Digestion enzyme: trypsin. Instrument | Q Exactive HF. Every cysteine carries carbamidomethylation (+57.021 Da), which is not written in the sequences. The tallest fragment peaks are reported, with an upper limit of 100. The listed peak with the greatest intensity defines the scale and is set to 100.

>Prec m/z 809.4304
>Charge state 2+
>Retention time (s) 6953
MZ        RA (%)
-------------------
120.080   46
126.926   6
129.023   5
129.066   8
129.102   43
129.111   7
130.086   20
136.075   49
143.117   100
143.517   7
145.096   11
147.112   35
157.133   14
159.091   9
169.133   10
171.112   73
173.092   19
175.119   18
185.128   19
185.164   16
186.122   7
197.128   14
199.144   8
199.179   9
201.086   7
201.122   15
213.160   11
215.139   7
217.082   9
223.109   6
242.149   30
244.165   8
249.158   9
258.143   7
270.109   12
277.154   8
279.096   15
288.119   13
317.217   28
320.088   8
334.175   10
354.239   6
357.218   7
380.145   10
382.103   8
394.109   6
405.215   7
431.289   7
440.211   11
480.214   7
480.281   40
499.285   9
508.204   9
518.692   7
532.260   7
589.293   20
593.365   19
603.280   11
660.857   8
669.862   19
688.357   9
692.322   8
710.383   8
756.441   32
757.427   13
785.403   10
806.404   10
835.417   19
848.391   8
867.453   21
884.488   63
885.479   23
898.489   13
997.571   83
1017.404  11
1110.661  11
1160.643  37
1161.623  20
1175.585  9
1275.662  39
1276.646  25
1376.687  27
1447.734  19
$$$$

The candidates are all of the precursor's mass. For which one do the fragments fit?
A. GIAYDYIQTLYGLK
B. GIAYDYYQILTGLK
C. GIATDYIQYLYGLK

The peptide is GIATDYIQYLYGLK (C).

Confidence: almost certain
Fragment matches:
* 143.117 = a2
* 997.571 = y8
* 171.112 = b2
* 884.488 = y7
* 136.075 = imm Y
* 129.102 = y1-H2O
* 480.281 = y4
* 1275.662 = y10
* 1160.643 = y9
* 147.112 = y1
* 756.441 = y6
* 242.149 = b3
* 317.217 = y3
* 1376.687 = y11
* 867.453 = y7-NH3
* 130.086 = y1-NH3
* 1447.734 = y12
* 593.365 = y5
* 185.128 = int. IA
* 173.092 = int. AT
* 279.096 = int. DY
* 157.133 = int. IA-CO
* 288.119 = int. ATD
* 270.109 = int. ATD-H2O
* 440.211 = b5-H2O
* 603.280 = b6-H2O
* 145.096 = int. AT-CO
* 380.145 = int. TDY
* 334.175 = int. LYG
* 249.158 = int. YI-CO
* 499.285 = y8^2
* 217.082 = int. TD
* 277.154 = int. YI
* 405.215 = int. YIQ